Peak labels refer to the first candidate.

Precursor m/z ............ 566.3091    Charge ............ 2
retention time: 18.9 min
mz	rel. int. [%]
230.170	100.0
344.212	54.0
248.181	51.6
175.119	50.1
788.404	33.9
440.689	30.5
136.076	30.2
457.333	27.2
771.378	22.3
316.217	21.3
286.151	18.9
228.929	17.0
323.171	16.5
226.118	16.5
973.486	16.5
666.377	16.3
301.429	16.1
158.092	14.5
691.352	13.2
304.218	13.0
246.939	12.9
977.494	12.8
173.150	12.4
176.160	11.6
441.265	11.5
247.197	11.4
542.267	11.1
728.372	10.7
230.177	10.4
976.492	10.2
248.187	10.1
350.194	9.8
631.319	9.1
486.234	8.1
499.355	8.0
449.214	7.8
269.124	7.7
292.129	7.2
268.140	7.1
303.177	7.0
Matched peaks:
175.119	y1+
303.177	y2+
691.352	y5+
788.404	y6+
344.212	b1+
441.265	b2+
666.377	b4+
158.092	y1-NH3+
286.151	y2-NH3+
449.214	y3-NH3+
771.378	y6-NH3+
316.217	a1+
323.171	internal PPQ
486.234	internal PPQY
136.076	immonium Y
230.170	tag ion
Possible identities:
- [TMT6plex]-NPPQYQR, 95%
Modified residues: a TMT 6/10/11-plex tag on the N-terminus | Monoisotopic mass: 1130.6035 Da | Error: +0.1 ppm | Share of listed intensity explained: 55% | Bond coverage: 5 of 6 | Source protein: Leucine rich repeat containing 7 (Lrrc7, A0A571BEA5) | Position in protein: 10-16 | Taxon: Mus musculus | Measured neutral mass: 1130.604 Da | Residues the ladder does not order: P3-Q4

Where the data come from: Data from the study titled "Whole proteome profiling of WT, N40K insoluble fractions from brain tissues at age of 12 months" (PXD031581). Organism of origin: Mus musculus. The sample: run type: fraction series; material: hippocampus; time: 12 months of age; extract: RIPA-insoluble fraction (8 M urea, 2% SDS); tmt mix: wild type and N40K transgenic; fraction: 29. Proteolysis: trypsin. How were the spectra acquired? On Q Exactive HF, using HCD.